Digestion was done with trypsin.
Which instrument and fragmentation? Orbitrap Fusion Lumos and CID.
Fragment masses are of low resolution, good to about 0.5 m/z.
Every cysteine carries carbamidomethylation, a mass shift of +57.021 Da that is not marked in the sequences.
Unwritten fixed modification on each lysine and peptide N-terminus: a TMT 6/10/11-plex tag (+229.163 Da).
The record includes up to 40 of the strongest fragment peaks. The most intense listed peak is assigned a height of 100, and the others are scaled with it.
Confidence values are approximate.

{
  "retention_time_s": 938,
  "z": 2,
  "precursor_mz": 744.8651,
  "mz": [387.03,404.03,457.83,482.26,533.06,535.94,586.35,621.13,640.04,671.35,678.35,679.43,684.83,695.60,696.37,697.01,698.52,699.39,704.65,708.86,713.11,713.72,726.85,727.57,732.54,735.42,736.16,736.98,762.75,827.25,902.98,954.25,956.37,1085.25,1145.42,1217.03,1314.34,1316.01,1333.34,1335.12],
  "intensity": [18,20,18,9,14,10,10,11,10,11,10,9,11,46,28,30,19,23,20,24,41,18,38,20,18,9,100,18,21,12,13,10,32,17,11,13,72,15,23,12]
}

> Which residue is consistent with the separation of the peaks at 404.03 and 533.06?
Observed 129.03, residue mass 129.04, matched to glutamate (E).

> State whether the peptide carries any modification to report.
None to report.

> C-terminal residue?
Arginine (R)

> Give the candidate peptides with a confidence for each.
NNQIQEENDR
Certainty: very high, 99%

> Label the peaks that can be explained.
- y3, 404.03
- y4, 533.06
- b3, 586.35
- a4, 671.35
- b4, 699.39
- prec-H2O²⁺, 736.16
- b5, 827.25
- b6, 956.37
- b7, 1085.25
- y9, 1145.42
- b9, 1314.34